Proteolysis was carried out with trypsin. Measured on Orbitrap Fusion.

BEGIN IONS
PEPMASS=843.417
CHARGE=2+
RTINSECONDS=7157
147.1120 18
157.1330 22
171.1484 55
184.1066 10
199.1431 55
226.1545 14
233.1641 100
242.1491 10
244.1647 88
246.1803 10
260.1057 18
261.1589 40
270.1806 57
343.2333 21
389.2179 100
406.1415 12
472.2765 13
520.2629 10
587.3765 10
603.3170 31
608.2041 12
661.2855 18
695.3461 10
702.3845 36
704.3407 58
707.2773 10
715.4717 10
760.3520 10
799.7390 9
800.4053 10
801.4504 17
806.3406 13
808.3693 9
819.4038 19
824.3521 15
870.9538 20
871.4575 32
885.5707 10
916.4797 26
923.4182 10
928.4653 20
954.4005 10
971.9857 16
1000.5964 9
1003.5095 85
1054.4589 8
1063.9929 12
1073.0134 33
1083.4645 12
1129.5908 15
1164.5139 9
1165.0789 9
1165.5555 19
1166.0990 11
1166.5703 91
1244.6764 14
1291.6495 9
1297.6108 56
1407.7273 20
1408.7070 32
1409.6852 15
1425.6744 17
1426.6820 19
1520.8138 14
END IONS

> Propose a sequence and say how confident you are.
FIQMYSDVVMEVPK
Estimated probability: 99%

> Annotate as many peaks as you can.
147.1120,y1
244.1647,y2
343.2333,y3
472.2765,y4
603.3170,y5
702.3845,y6
801.4504,y7
916.4797,y8
1003.5095,y9
1166.5703,y10
1297.6108,y11
1425.6744,y12
261.1589,b2
389.2179,b3
520.2629,b4
226.1545,y2-H2O
704.3407,y12-H2O++
233.1641,a2
171.1484,int. VV-CO
199.1431,int. VV
242.1491,int. IQ
260.1057,int. QM
1426.6820,y12 isotope

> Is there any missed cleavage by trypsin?
No missed cleavages.

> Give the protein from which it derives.
Pyruvate, phosphate dikinase (ppdK, A0A3E2VQK9, Enterocloster citroniae), residues 136 to 149 (shared; other genes: 2).

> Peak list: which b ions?
b2, b3 and b4.